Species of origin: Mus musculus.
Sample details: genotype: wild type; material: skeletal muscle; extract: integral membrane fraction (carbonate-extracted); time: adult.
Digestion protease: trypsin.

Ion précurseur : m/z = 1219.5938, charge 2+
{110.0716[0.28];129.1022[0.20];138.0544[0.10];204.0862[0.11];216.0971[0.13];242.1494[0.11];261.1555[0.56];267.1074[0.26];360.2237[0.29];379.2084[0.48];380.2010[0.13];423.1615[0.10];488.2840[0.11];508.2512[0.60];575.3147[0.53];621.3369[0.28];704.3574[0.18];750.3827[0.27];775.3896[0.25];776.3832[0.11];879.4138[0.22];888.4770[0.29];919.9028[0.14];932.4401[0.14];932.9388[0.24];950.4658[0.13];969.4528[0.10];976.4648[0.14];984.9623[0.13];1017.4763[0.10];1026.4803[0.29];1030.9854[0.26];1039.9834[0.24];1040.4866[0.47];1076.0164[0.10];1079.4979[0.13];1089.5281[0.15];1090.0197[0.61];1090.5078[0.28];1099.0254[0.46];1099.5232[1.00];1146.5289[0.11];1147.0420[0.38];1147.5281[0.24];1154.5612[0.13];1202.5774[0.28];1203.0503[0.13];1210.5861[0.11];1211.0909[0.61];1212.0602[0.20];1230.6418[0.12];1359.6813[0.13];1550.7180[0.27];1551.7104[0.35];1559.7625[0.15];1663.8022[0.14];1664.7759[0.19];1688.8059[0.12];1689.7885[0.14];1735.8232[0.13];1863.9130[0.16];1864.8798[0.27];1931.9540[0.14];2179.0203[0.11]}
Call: IQHELEEAEERADIAESQVNK
Conf.: about even
Alternative assignments: LQHELEEAEERADIAESQVNK [about even]
The I/L forms fit the peaks equally well.
Precursor neutral mass: 2437.173 Da
Identified fragments (first sequence):
mz,ion
261.16,y2
360.22,y3
488.28,y4
575.31,y5
704.36,y6
775.39,y7
888.48,y8
1230.64,y11
1359.68,y12
1559.76,y14
1688.81,y15
1099.03,y19^2+
242.15,b2
379.21,b3
508.25,b4
621.34,b5
750.38,b6
879.41,b7
950.47,b8
1079.50,b9
1550.72,b13
1663.80,b14
932.44,b16^2+
1039.98,b18^2+
1089.53,b19^2+
1146.53,b20^2+
129.10,y1-18
2179.02,y19-18
1090.02,y19-18^2+
1090.51,y19-17^2+
1030.99,b18-18^2+
1210.59,parent-18^2+
216.10,internal-SQ
267.11,internal-HE
110.07,Imm-H
932.94,b16^2+ iso1
1040.49,b18^2+ iso1
1099.52,y19^2+ iso1
1551.71,b13 iso1